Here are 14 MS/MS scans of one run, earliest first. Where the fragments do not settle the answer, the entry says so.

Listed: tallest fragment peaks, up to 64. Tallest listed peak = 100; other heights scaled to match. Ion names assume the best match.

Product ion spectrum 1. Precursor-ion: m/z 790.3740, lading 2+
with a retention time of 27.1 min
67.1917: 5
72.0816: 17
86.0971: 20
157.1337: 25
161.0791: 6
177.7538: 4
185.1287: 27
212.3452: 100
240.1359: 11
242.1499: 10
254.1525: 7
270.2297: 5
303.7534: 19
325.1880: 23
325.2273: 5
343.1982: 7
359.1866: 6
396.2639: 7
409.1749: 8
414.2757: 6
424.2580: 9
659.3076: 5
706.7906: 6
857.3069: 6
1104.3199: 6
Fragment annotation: 409.1749 = y3, 185.1287 = b2, 242.1499 = b3, 343.1982 = b4, 325.1880 = b4-H2O, 424.2580 = b5-H2O, 157.1337 = a2, 72.0816 = immonium V, 86.0971 = immonium L/I
First choice: ALGTVTTGQGNNGM(ox)DK
Confidence: 90%
Chemical formula: C62H106N20O26S
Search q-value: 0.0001
Protein: Lipid II isoglutaminyl synthase (glutamine-hydrolyzing) subunit GatD (gatD, A0ABM9MTZ4)

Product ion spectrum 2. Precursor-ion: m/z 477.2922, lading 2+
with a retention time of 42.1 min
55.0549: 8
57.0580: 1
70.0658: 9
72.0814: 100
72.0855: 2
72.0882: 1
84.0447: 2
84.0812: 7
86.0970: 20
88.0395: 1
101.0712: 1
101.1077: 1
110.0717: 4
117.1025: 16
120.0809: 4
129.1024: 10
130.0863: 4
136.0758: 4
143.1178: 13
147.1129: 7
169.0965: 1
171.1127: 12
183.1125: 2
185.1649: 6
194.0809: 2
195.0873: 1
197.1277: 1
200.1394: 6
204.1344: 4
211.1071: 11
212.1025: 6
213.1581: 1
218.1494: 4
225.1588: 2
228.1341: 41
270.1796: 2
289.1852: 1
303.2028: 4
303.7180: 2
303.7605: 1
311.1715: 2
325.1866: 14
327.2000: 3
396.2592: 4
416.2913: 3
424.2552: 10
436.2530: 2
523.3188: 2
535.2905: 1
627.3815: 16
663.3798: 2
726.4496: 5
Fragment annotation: 147.1129 = y1, 204.1344 = y2, 303.2028 = y3, 416.2913 = y4, 627.3815 = y6, 726.4496 = y7, 228.1341 = b2, 327.2000 = b3, 424.2552 = b4, 129.1024 = y1-H2O, 130.0863 = y1-NH3, 211.1071 = b2-NH3, 200.1394 = a2, 396.2592 = a4, 185.1649 = internal LV-CO, 197.1277 = internal VP, 212.1025 = internal PN, 213.1581 = internal LV, 311.1715 = internal VPN, 325.1866 = internal QVP, 70.0658 = immonium P, 72.0814 = immonium V, 84.0447 = immonium Q-NH3, 84.0812 = immonium K-NH3, 86.0970 = immonium L/I, 101.0712 = immonium Q, 101.1077 = immonium K
First choice: VQVPNLVGK
Confidence: 99%
Chemical formula: C43H76N12O12
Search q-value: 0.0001
Probably co-isolated: VAVIGSTHAGVFAAK/3 at m/z 476.60, with 171.1127 = b2, 218.1494 = y2, 270.1796 = b3, 289.1852 = y3, 436.2530 = y4, 663.3798 = y7

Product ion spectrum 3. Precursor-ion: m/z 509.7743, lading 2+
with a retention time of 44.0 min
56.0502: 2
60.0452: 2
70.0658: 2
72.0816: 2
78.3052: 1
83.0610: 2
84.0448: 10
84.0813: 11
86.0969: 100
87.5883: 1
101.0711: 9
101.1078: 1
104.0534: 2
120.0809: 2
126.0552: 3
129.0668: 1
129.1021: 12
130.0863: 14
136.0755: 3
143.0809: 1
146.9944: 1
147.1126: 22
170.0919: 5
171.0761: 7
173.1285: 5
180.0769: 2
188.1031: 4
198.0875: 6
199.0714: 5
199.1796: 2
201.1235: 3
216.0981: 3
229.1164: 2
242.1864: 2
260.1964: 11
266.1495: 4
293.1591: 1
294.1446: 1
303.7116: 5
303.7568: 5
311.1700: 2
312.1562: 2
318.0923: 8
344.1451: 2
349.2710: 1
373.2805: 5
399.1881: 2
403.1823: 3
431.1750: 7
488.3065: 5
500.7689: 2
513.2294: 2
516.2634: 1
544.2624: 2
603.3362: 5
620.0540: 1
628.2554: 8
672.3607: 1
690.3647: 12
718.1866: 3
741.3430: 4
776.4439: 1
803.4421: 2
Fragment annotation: 147.1126 = y1, 260.1964 = y2, 373.2805 = y3, 488.3065 = y4, 603.3362 = y5, 690.3647 = y6, 803.4421 = y7, 216.0981 = b2, 129.1021 = y1-H2O, 130.0863 = y1-NH3, 242.1864 = y2-H2O, 672.3607 = y6-H2O, 198.0875 = b2-H2O, 199.0714 = b2-NH3, 311.1700 = b3-H2O, 312.1562 = b3-NH3, 399.1881 = b4-NH3, 513.2294 = b5-H2O, 628.2554 = b6-H2O, 741.3430 = b7-H2O, 101.0711 = a1, 188.1031 = a2, 500.7689 = prec-H2O^2, 173.1285 = internal SL-CO, 201.1235 = internal SL, 229.1164 = internal DL, 318.0923 = internal SDD, 344.1451 = internal DDL, 403.1823 = internal SLSD, 431.1750 = internal LSDD, 60.0452 = immonium S, 84.0448 = immonium Q-NH3, 84.0813 = immonium K-NH3, 86.0969 = immonium L/I, 101.1078 = immonium K
First choice: QSLSDDLLK
Confidence: 99%
Chemical formula: C43H75N11O17
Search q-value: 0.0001
Protein: Trigger factor (tig, A0A3F3GZ32)

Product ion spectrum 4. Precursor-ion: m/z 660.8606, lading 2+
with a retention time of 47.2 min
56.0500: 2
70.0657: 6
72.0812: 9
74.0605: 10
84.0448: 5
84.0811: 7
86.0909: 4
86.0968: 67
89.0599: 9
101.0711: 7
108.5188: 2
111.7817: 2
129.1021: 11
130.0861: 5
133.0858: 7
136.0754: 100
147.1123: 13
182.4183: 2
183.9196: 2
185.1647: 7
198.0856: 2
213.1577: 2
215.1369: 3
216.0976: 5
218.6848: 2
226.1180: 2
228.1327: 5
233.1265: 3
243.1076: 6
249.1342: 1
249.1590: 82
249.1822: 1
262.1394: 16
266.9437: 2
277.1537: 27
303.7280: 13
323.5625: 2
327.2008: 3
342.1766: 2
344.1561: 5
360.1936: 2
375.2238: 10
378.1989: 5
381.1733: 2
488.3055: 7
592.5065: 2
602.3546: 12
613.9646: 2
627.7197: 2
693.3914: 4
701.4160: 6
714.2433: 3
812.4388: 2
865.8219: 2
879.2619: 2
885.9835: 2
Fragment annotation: 147.1123 = y1, 262.1394 = y2, 375.2238 = y3, 488.3055 = y4, 602.3546 = y5, 701.4160 = y6, 277.1537 = b2, 378.1989 = b3, 129.1021 = y1-H2O, 130.0861 = y1-NH3, 812.4388 = y7-NH3, 360.1936 = b3-H2O, 249.1590 = a2, 198.0856 = internal TN-H2O, 215.1369 = internal LT, 216.0976 = internal TN, 228.1327 = internal QV, 243.1076 = internal NQ, 327.2008 = internal VNL, 342.1766 = internal NQV, 344.1561 = internal TNQ, 72.0812 = immonium V, 74.0605 = immonium T, 84.0448 = immonium Q-NH3, 84.0811 = immonium K-NH3, 86.0968 = immonium L/I, 101.0711 = immonium Q, 136.0754 = immonium Y
First choice: YLTNQVNLLDK
Confidence: 99%
Chemical formula: C59H97N15O19
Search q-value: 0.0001

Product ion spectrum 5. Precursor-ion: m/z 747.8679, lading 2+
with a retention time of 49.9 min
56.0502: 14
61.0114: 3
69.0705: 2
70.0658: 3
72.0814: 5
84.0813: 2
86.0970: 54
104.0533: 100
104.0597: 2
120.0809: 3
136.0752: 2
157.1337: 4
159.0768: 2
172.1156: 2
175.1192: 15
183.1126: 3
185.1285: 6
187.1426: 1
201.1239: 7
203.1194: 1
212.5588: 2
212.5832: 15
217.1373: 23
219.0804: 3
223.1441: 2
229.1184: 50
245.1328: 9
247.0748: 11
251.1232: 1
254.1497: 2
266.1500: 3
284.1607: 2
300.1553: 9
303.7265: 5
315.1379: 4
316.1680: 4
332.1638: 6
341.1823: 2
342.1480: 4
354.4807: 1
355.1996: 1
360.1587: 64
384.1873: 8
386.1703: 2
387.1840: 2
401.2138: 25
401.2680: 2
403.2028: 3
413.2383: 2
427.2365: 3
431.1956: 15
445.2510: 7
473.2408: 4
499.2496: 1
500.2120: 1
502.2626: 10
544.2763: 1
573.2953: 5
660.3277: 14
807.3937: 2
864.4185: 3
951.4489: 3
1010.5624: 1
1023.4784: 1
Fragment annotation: 175.1192 = y1, 401.2138 = y3, 502.2626 = y4, 573.2953 = y5, 660.3277 = y6, 807.3937 = y7, 864.4185 = y8, 951.4489 = y9, 229.1184 = b2, 360.1587 = b3, 473.2408 = b4, 544.2763 = b5, 384.1873 = y3-NH3, 342.1480 = b3-H2O, 201.1239 = a2, 332.1638 = a3, 157.1337 = internal IA-CO, 159.0768 = internal AS, 185.1285 = internal IA, 217.1373 = internal MI-CO, 219.0804 = internal DM-CO, 245.1328 = internal MI, 247.0748 = internal DM, 316.1680 = internal MIA, 403.2028 = internal MIAS, 431.1956 = internal DMIA, 70.0658 = immonium P, 86.0970 = immonium L/I, 104.0533 = immonium M, 120.0809 = immonium F
First choice: IDMIASGFSATPER
Confidence: 99%
Chemical formula: C64H103N17O22S
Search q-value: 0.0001

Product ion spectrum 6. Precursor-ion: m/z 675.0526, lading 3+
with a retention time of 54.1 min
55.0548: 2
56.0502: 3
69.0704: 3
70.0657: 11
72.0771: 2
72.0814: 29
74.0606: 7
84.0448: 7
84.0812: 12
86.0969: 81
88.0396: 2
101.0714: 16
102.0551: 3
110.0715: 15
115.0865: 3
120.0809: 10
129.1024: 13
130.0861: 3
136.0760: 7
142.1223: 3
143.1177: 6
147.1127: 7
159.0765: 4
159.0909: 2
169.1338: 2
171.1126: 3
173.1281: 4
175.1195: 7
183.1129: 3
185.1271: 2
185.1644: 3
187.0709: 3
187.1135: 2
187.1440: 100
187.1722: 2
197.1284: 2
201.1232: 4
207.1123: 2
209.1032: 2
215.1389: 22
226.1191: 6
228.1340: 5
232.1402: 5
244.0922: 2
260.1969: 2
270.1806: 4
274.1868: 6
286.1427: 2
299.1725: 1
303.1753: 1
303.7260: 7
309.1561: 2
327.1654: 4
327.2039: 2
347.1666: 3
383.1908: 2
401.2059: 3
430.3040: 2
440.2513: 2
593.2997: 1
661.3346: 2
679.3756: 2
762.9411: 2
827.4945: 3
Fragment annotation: 175.1195 = y1, 274.1868 = y2, 827.4945 = y7, 215.1389 = b2, 401.2059 = b4, 197.1284 = b2-H2O, 383.1908 = b4-H2O, 74.0606 = a1, 187.1440 = a2, 159.0765 = internal AD-CO, 185.1271 = internal IA, 187.0709 = internal AD, 226.1191 = internal PQ, 309.1561 = internal PQT-H2O, 327.1654 = internal PQT, 440.2513 = internal PQTL, 70.0657 = immonium P, 72.0814 = immonium V, 84.0448 = immonium E-H2O, 84.0812 = immonium K-NH3, 86.0969 = immonium L/I, 88.0396 = immonium D, 101.0714 = immonium Q, 102.0551 = immonium E
First choice: TIADVPQTLKEPLTIEVR
Confidence: 90%
Chemical formula: C90H155N23O29
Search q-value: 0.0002
Protein: DNA ligase (ligA, A0ABM9MZ02)

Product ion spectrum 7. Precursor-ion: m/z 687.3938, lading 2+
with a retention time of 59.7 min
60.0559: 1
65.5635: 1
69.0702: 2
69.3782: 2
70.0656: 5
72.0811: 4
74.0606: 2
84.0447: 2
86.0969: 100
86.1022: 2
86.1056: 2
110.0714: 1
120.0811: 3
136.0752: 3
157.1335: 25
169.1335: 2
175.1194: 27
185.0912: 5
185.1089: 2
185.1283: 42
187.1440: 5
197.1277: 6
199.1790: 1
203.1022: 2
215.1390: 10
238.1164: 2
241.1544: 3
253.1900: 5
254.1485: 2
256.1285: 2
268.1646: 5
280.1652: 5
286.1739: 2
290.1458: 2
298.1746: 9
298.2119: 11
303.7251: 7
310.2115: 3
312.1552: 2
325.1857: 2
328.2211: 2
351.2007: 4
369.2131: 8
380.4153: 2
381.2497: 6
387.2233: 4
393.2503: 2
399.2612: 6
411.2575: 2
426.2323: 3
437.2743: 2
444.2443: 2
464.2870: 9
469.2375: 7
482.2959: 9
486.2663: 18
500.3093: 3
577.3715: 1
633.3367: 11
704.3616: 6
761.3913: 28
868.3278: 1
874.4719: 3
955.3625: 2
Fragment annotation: 175.1194 = y1, 290.1458 = y2, 486.2663 = y4, 633.3367 = y5, 704.3616 = y6, 761.3913 = y7, 874.4719 = y8, 185.1283 = b2, 298.2119 = b3, 399.2612 = b4, 500.3093 = b5, 469.2375 = y4-NH3, 381.2497 = b4-H2O, 482.2959 = b5-H2O, 157.1335 = a2, 169.1335 = internal PV-CO, 185.0912 = internal TT-H2O, 187.1440 = internal IT-CO, 197.1277 = internal PV, 203.1022 = internal TT, 215.1390 = internal IT, 310.2115 = internal LIT-H2O, 312.1552 = internal PVD, 328.2211 = internal LIT, 70.0656 = immonium P, 72.0811 = immonium V, 74.0606 = immonium T, 86.0969 = immonium L/I, 120.0811 = immonium F
First choice: ALITTLGAFPVDR
Confidence: 99%
Chemical formula: C63H104N16O18
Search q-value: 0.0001

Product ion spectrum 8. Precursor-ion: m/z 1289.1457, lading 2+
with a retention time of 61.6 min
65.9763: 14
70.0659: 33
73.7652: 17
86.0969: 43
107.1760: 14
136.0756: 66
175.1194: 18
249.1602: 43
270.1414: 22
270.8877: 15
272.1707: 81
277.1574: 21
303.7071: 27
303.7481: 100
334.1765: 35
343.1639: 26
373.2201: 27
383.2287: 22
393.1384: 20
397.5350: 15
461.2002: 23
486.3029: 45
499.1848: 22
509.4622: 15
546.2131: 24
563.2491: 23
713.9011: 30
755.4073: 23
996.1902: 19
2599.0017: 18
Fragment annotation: 175.1194 = y1, 272.1707 = y2, 373.2201 = y3, 486.3029 = y4, 755.4073 = y7, 277.1574 = b2, 334.1765 = b3, 249.1602 = a2, 343.1639 = internal DNL, 383.2287 = internal LPTA, 393.1384 = internal YDN, 499.1848 = internal YGYD, 70.0659 = immonium P, 86.0969 = immonium L/I, 136.0756 = immonium Y
First choice: LYGYDNLPTALVEGQSTPGDLTPR
Confidence: 90%
Chemical formula: C114H177N29O39
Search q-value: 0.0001
Protein: Phenylalanine--tRNA ligase beta subunit (pheT, A0A3F3H4E8)

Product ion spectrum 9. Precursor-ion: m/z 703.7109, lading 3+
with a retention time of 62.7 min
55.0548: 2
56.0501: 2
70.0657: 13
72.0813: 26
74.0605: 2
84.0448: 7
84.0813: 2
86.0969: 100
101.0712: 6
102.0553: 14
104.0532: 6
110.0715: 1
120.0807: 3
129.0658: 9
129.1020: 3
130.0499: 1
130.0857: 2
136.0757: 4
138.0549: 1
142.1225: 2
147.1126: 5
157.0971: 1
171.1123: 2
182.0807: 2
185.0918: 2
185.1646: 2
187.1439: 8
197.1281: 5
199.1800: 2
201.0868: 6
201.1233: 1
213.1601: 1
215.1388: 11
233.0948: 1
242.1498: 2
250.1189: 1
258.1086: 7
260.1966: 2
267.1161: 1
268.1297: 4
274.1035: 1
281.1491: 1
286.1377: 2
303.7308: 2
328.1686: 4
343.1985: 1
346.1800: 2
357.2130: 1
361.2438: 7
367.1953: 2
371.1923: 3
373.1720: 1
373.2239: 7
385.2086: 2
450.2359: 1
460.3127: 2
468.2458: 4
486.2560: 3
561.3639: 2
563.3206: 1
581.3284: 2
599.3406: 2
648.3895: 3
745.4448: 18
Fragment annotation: 147.1126 = y1, 74.0605 = y1^2, 260.1966 = y2, 361.2438 = y3, 460.3127 = y4, 561.3639 = y5, 648.3895 = y6, 745.4448 = y7, 373.2239 = y7^2, 215.1388 = b2, 346.1800 = b3, 129.1020 = y1-H2O, 130.0857 = y1-NH3, 197.1281 = b2-H2O, 328.1686 = b3-H2O, 187.1439 = a2, 101.0712 = internal GA-CO, 129.0658 = internal GA, 157.0971 = internal PS-CO, 171.1123 = internal LG, 185.0918 = internal PS, 185.1646 = internal VL-CO, 201.0868 = internal AE, 201.1233 = internal TV, 213.1601 = internal VL, 233.0948 = internal TM, 242.1498 = internal LGA, 258.1086 = internal GAE, 268.1297 = internal PST-H2O, 274.1035 = internal GSE, 286.1377 = internal PST, 371.1923 = internal LGAE, 373.1720 = internal GSEV, 385.2086 = internal PSTV, 486.2560 = internal PSTVT, 599.3406 = internal PSTVTL, 70.0657 = immonium P, 72.0813 = immonium V, 84.0448 = immonium E-H2O, 84.0813 = immonium K-NH3, 86.0969 = immonium L/I, 102.0553 = immonium E, 104.0532 = immonium M, 136.0757 = immonium Y
First choice: ITMYGSEVLGAELPSTVTLK
Confidence: 90%
Chemical formula: C94H157N21O31S
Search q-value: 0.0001
Protein: Elongation factor P (efp, A0A3F3H0B9)

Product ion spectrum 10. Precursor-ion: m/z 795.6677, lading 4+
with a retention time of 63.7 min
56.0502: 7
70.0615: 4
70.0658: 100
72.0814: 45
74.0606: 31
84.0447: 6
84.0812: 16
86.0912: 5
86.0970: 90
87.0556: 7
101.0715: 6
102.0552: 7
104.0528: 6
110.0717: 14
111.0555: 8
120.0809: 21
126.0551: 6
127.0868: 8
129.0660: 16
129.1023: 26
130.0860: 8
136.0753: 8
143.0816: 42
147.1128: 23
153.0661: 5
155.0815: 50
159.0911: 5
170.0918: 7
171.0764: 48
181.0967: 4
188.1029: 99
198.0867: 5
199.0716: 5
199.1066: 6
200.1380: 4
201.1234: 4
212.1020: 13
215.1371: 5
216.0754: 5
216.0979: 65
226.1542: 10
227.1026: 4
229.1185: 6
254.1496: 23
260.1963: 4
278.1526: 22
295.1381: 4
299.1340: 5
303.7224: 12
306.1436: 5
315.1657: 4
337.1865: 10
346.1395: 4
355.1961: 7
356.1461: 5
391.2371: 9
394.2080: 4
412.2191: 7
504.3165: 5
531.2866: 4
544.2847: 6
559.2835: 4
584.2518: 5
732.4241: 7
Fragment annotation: 147.1128 = y1, 74.0606 = y1^2, 278.1526 = y2, 391.2371 = y3, 504.3165 = y4, 732.4241 = y6, 544.2847 = y9^2, 216.0979 = b2, 129.1023 = y1-H2O, 130.0860 = y1-NH3, 198.0867 = b2-H2O, 199.0716 = b2-NH3, 295.1381 = b3-H2O, 87.0556 = a1, 188.1029 = a2, 101.0715 = internal GA-CO, 127.0868 = internal PG-CO, 129.0660 = internal GA, 155.0815 = internal PG, 181.0967 = internal TP-H2O, 199.1066 = internal TP, 201.1234 = internal VT, 212.1020 = internal PN, 226.1542 = internal KP, 227.1026 = internal PE, 229.1185 = internal EV, 254.1496 = internal PGV, 299.1340 = internal PNS, 306.1436 = internal TGF, 315.1657 = internal NSL, 355.1961 = internal TPGV, 356.1461 = internal PEE, 412.2191 = internal PNSL, 559.2835 = internal PGVTGF, 584.2518 = internal PEEVE, 70.0658 = immonium P, 72.0814 = immonium V, 84.0447 = immonium E-H2O, 84.0812 = immonium K-NH3, 86.0970 = immonium L/I, 102.0552 = immonium E, 104.0528 = immonium M, 110.0717 = immonium H, 120.0809 = immonium F
First choice: NTPGVTGFLGSHGAGSKPNSLLPEEVELLMK
Confidence: 60%
Close rivals: anything else, probability 40%

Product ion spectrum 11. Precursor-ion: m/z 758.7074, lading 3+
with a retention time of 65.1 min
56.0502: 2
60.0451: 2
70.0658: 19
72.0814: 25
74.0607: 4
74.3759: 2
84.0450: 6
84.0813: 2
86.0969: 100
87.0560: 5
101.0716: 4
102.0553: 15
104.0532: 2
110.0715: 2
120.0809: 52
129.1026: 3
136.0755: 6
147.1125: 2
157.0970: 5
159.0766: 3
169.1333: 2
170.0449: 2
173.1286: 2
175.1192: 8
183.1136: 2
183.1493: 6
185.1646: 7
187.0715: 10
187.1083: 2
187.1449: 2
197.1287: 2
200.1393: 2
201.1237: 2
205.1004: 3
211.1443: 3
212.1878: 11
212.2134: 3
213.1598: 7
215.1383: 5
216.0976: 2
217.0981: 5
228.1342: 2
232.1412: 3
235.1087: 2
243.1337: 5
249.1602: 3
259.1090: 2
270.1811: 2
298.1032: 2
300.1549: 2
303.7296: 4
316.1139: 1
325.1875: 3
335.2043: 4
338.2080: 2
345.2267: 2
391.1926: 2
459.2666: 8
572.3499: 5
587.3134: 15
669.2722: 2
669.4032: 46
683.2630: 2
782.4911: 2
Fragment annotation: 175.1192 = y1, 232.1412 = y2, 345.2267 = y3, 459.2666 = y4, 572.3499 = y5, 669.4032 = y6, 335.2043 = y6^2, 782.4911 = y7, 187.1083 = b2, 683.2630 = b6, 159.0766 = internal EG-CO, 173.1286 = internal SL-CO, 183.1136 = internal SL-H2O, 183.1493 = internal LP-CO, 187.0715 = internal EG, 200.1393 = internal LN-CO, 201.1237 = internal SL, 211.1443 = internal LP, 215.1383 = internal LE-CO, 217.0981 = internal FS-H2O, 228.1342 = internal LN, 235.1087 = internal FS, 243.1337 = internal LE, 298.1032 = internal EGE-H2O, 300.1549 = internal LEG, 316.1139 = internal EGE, 325.1875 = internal PLN, 60.0451 = immonium S, 70.0658 = immonium P, 72.0814 = immonium V, 84.0450 = immonium E-H2O, 86.0969 = immonium L/I, 87.0560 = immonium N, 102.0553 = immonium E, 110.0715 = immonium H, 120.0809 = immonium F
First choice: VSDDHEFLEGEFSLPLNLGR
Confidence: 90%
Chemical formula: C101H152N26O34
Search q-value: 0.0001

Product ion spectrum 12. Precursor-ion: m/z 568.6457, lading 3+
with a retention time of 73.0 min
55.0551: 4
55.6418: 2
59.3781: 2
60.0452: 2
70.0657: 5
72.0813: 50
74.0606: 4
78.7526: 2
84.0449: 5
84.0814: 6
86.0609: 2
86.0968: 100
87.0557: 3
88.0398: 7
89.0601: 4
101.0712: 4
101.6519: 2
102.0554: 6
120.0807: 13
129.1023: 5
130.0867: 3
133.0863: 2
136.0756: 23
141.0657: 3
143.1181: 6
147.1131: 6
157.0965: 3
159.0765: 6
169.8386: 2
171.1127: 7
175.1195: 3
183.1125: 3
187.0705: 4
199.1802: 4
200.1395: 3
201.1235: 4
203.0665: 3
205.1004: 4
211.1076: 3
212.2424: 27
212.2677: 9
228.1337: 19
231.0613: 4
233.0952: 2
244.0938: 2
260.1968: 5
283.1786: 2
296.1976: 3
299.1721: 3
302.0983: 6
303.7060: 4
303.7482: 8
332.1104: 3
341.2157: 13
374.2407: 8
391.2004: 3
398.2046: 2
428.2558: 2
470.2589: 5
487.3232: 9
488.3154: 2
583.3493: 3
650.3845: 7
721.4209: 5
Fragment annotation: 147.1131 = y1, 74.0606 = y1^2, 260.1968 = y2, 374.2407 = y3, 487.3232 = y4, 650.3845 = y5, 721.4209 = y6, 228.1337 = b2, 341.2157 = b3, 583.3493 = b5, 129.1023 = y1-H2O, 130.0867 = y1-NH3, 211.1076 = b2-NH3, 200.1395 = a2, 143.1181 = internal VA-CO, 159.0765 = internal AD-CO, 171.1127 = internal VA, 187.0705 = internal AD, 203.0665 = internal DD-CO, 231.0613 = internal DD, 302.0983 = internal ADD, 391.2004 = internal YLN, 470.2589 = internal NLLE, 72.0813 = immonium V, 84.0449 = immonium E-H2O, 84.0814 = immonium K-NH3, 86.0968 = immonium L/I, 87.0557 = immonium N, 88.0398 = immonium D, 102.0554 = immonium E, 136.0756 = immonium Y
First choice: LNLLEVADDAYLNLK
Confidence: 99%
Chemical formula: C77H126N18O25
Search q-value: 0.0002
Protein: Heat-inducible transcription repressor HrcA (hrcA, A0A3F3HBF9)

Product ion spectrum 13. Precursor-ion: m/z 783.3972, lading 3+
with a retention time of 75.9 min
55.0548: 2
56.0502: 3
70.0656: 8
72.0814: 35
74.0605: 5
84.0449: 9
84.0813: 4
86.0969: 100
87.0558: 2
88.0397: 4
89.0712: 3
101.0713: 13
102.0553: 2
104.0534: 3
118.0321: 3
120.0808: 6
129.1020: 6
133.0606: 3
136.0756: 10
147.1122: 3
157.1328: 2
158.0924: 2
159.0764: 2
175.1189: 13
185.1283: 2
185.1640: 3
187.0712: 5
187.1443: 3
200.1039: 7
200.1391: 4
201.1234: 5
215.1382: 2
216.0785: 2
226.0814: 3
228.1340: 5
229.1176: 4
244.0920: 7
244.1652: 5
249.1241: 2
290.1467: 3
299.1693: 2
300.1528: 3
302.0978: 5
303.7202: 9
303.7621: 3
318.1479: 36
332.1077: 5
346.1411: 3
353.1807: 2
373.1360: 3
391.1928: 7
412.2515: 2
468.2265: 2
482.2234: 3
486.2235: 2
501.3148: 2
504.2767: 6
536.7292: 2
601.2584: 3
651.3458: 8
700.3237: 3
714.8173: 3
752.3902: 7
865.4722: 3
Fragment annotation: 175.1189 = y1, 290.1467 = y2, 391.1928 = y3, 504.2767 = y4, 651.3458 = y5, 752.3902 = y6, 865.4722 = y7, 244.0920 = b2, 486.2235 = b4, 601.2584 = b5, 700.3237 = b6, 536.7292 = b10^2, 158.0924 = y1-NH3, 226.0814 = b2-H2O, 88.0397 = a1, 157.1328 = internal LA-CO, 159.0764 = internal AD-CO, 185.1283 = internal LA, 187.0712 = internal AD, 187.1443 = internal IT-CO, 200.1039 = internal AQ, 200.1391 = internal QV-CO, 201.1234 = internal DL-CO, 215.1382 = internal IT, 228.1340 = internal QV, 229.1176 = internal DL, 249.1241 = internal TF, 299.1693 = internal AQV, 300.1528 = internal ADL, 302.0978 = internal DAD, 373.1360 = internal ADAD, 412.2515 = internal LAQV, 72.0814 = immonium V, 74.0605 = immonium T, 84.0449 = immonium Q-NH3, 84.0813 = immonium K-NH3, 86.0969 = immonium L/I, 87.0558 = immonium N, 101.0713 = immonium Q, 120.0808 = immonium F
First choice: DQNKDVADADLAQVITFLTDR
Confidence: 99%
Chemical formula: C100H162N28O37
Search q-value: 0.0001
Protein: Glycine--tRNA ligase beta subunit (glyS, A0A3F3GXN6)

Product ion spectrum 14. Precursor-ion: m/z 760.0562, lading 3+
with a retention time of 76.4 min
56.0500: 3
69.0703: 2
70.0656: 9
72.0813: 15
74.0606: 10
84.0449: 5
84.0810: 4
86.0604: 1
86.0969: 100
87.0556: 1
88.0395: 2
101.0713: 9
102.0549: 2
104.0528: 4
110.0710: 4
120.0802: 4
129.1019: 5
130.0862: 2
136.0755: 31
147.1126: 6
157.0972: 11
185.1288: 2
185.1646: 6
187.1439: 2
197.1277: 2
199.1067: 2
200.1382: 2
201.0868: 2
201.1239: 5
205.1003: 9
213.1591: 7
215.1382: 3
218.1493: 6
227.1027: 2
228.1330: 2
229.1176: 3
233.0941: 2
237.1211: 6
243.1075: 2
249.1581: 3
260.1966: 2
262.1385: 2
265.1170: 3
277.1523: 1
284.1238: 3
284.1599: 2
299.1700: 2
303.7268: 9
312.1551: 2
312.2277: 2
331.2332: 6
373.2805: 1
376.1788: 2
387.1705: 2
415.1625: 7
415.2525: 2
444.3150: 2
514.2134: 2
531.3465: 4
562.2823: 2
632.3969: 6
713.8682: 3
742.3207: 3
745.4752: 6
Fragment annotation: 147.1126 = y1, 74.0606 = y1^2, 218.1493 = y2, 331.2332 = y3, 444.3150 = y4, 531.3465 = y5, 632.3969 = y6, 745.4752 = y7, 415.1625 = b4, 742.3207 = b7, 129.1019 = y1-H2O, 130.0862 = y1-NH3, 200.1382 = y2-H2O, 201.1239 = y2-NH3, 387.1705 = a4, 185.1288 = internal LA, 187.1439 = internal IT-CO, 197.1277 = internal IT-H2O, 199.1067 = internal PT, 201.0868 = internal EA, 215.1382 = internal IT, 227.1027 = internal PE, 229.1176 = internal DL, 237.1211 = internal TY-CO, 249.1581 = internal YL-CO, 265.1170 = internal TY, 277.1523 = internal YL, 284.1238 = internal GPE, 415.2525 = internal LTSI, 514.2134 = internal PTEAD, 70.0656 = immonium P, 84.0449 = immonium E-H2O, 84.0810 = immonium K-NH3, 86.0969 = immonium L/I, 88.0395 = immonium D, 102.0549 = immonium E, 104.0528 = immonium M, 136.0755 = immonium Y
First choice: MGPEPTEADLDITYLTSILAK
Confidence: 90%
Chemical formula: C101H164N22O35S
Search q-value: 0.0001
Protein: Formamidopyrimidine-DNA glycosylase (mutM, A0ABN9Z0E5)

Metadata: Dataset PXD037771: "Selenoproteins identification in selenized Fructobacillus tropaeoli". Organism: Fructobacillus tropaeoli. Experimental condition: strain: CRL 2034; material: cell-free extract; medium: MRSf; time: 24 h growth; extract: size-exclusion chromatography selenium peak fraction, trypsin digest. Peptides were produced with trypsin as the protease. Setup: Q Exactive HF, HCD.